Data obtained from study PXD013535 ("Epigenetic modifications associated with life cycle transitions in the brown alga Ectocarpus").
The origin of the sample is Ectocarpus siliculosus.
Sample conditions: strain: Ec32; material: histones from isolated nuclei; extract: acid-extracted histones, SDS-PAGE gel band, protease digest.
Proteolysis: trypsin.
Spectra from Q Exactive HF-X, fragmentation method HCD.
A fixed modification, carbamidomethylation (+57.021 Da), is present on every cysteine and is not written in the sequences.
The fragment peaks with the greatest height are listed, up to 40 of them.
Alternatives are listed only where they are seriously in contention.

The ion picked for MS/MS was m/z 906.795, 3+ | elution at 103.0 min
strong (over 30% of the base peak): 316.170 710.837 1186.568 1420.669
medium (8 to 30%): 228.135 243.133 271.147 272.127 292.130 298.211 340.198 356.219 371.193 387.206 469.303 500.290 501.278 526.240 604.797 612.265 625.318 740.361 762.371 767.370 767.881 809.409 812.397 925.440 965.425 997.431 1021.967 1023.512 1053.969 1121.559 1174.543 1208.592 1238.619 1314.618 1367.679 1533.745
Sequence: GGLGMTEALLELLPDSPVYHVGMYR
How sure: 90%
Molecular formula: C122H192N30O36S2; Calculated mass: 2717.3557 Da; Share of listed intensity explained: 52%; Backbone bonds with an ion: 9 of 24; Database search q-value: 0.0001; Species: Ectocarpus siliculosus; Stretches of unproven order: G1-L3, G4-L12, P14-D15, P17-V18, G22-R25
Peak assignments:
526.240 y4
625.318 y5
762.371 y6
925.440 y7
1121.559 y9
1208.592 y10
604.797 y10^2+
1420.669 y12
710.837 y12^2+
1533.745 y13
767.370 y13^2+
228.135 b3
812.397 b9-H2O
243.133 internal LE
298.211 internal ALL
356.219 internal LLE
469.303 internal LLEL